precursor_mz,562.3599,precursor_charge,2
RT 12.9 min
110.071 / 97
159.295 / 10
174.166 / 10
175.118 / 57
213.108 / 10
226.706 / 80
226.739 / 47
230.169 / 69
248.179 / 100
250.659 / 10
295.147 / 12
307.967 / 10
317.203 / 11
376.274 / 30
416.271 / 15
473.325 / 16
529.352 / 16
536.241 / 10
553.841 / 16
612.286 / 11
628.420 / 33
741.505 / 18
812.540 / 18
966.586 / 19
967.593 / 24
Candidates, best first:
1. (tmt)-SVIVIAHR - 99%
Modified residues: a TMT 6/10/11-plex tag on the N-terminus | Elemental formula: C48[13C]4H91N14[15N]O12 | Theoretical neutral mass: 1122.7076 Da | Precursor mass error: -2.1 ppm | Intensity explained: 48% | Bonds covered: 7 of 7 | Observed mass: 1122.705 Da
Peak labels:
110.071 / 97 imm(H)
159.295 / 10 ?
174.166 / 10 ?
175.118 / 57 y1
213.108 / 10 ?
226.706 / 80 ?
226.739 / 47 ?
230.169 / 69 whole tag
248.179 / 100 ?
250.659 / 10 ?
295.147 / 12 y2-NH3
307.967 / 10 ?
317.203 / 11 b1
376.274 / 30 ?
416.271 / 15 b2
473.325 / 16 ?
529.352 / 16 b3
536.241 / 10 ?
553.841 / 16 precursor-NH3(2+)
612.286 / 11 ?
628.420 / 33 b4
741.505 / 18 b5
812.540 / 18 b6
966.586 / 19 ?
967.593 / 24 ?

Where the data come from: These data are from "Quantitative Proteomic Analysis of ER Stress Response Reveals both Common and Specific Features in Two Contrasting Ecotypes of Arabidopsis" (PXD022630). The sample was obtained from Arabidopsis thaliana. Recorded for this sample: material: whole seedlings. Peptides were produced with trypsin as the protease. Mass spectrometer Q Exactive, fragmentation HCD.